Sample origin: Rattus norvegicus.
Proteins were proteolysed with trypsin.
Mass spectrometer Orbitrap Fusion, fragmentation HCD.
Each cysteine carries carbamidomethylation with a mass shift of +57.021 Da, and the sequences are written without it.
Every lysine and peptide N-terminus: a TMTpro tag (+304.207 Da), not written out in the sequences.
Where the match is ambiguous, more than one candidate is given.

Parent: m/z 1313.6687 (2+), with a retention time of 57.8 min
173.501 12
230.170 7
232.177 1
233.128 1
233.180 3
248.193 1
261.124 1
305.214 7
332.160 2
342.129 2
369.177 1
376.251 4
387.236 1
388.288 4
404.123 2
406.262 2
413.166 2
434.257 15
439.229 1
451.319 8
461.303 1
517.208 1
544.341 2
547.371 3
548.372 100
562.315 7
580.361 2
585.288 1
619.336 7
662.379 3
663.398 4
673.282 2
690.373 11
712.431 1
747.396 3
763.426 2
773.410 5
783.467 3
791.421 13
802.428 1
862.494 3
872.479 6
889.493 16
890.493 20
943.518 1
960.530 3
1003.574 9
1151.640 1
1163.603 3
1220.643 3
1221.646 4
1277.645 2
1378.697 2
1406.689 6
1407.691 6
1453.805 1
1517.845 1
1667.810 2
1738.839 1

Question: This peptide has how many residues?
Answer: Residues: 19.

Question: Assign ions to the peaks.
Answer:
mz,ion
233.13,PY-CO internal
261.12,PY internal
305.21,cleaved tag
332.16,PYA internal
342.13,PED internal
404.12,CGGE internal
406.26,a1
413.17,APED internal
434.26,b1
451.32,y1
548.37,y2
562.32,b2
619.34,b3
662.38,a4
663.40,y3
673.28,PYAPED internal
690.37,b4
763.43,a5
773.41,b5-H2O
791.42,b5
862.49,a6
872.48,b6-H2O
889.49,y5
890.49,b6
960.53,y6
1003.57,b7
1163.60,b8
1277.65,b10
1378.70,a11
1406.69,b11
1407.69,b11 isotope

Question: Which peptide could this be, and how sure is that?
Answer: {"EQGATVLCGGEPYAPEDPK": "99%"}

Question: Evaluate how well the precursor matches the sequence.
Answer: Since the calculated m/z is 1313.6694, the error works out to -0.5 ppm.

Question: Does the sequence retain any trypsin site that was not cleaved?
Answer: Missed cleavages: none.

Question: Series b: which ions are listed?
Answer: b1, b2, b3, b4, b5, b6, b7, b8, b10 and b11.